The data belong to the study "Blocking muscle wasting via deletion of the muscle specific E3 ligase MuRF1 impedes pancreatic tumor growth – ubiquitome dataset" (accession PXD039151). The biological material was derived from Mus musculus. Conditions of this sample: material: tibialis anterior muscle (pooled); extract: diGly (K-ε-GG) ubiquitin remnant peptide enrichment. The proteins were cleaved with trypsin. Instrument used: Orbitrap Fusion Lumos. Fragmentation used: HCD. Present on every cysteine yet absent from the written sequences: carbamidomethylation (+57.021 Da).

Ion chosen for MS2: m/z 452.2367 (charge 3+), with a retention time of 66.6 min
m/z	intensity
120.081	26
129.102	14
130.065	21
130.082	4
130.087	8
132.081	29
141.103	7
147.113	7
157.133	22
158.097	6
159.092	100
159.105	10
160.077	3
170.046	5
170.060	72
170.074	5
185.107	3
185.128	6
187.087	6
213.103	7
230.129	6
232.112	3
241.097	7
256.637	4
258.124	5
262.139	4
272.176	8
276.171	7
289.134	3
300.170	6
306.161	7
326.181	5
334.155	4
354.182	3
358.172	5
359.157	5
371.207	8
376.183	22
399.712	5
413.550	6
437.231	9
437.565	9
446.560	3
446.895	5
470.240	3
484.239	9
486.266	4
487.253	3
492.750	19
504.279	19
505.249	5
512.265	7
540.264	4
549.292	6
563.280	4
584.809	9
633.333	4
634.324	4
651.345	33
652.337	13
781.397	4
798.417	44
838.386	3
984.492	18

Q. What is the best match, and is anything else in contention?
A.
1. WALWFFKNDK [0.99]

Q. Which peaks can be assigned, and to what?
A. 159.092 immonium W, 798.417 y6, 651.345 y5, 120.081 immonium F, 376.183 y3, 157.133 AL-CO internal, 492.750 y7²⁺, 504.279 y4, 984.492 y7, 129.102 y1-H2O, 584.809 y9²⁺, 484.239 y7-NH3²⁺, 130.087 y1-NH3, 371.207 b3, 272.176 LW-CO internal, 276.171 FK internal, 147.113 y1, 306.161 WF-CO internal, 230.129 a2, 549.292 y8²⁺, 300.170 LW internal, 185.128 AL internal, 258.124 b2, 399.712 y6²⁺, 446.895 precursor-NH3³⁺ M+1, 358.172 y3-H2O, 359.157 y3-NH3, 262.139 y2, 334.155 WF internal, 634.324 y5-NH3, 633.333 y5-H2O, 486.266 y4-H2O, 446.560 precursor-NH3³⁺, 487.253 y4-NH3